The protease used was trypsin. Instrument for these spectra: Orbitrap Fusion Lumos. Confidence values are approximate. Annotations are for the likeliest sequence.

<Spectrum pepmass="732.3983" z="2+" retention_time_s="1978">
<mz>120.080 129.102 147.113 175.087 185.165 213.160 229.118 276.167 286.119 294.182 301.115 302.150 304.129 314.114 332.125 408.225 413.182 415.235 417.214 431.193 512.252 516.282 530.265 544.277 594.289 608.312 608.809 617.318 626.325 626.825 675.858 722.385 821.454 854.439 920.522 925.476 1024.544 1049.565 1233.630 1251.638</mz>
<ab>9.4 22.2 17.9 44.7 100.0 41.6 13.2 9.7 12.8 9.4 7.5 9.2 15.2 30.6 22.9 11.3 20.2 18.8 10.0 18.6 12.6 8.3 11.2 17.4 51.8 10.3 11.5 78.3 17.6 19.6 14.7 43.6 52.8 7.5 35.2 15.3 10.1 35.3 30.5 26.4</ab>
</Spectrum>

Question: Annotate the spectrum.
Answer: y1 147.113, y2 294.182, y3 408.225, y5 594.289, y6 722.385, y7 821.454, y8 920.522, y9 1049.565, y10 1251.638, y10++ 626.325, y11++ 675.858, b2 213.160, b3 415.235, b4 544.277, y1-H2O 129.102, y9-H2O++ 516.282, y10-H2O 1233.630, y10-H2O++ 617.318, a2 185.165, internal-EV 229.118, internal-GEN 301.115, internal-VW[Oxidation] 302.150, internal-W[Oxidation]E-CO 304.129, internal-W[Oxidation]E-H2O 314.114, internal-W[Oxidation]E 332.125, internal-VW[Oxidation]E-H2O 413.182, internal-VW[Oxidation]E 431.193, internal-VW[Oxidation]EV 530.265, immonium F 120.080, y10++ iso1 626.825

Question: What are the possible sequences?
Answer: IVW[Oxidation]EVVKGENFK - 90%

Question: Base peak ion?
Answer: The ion at m/z 185.165 is a2, corresponding to the first 2 residues (IV), charge 1+, minus CO.

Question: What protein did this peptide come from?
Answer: Uncharacterized protein (CLI71_01770, A0A2A6EIA8), residues 76 to 87 (other genes whose proteins hold it: 7).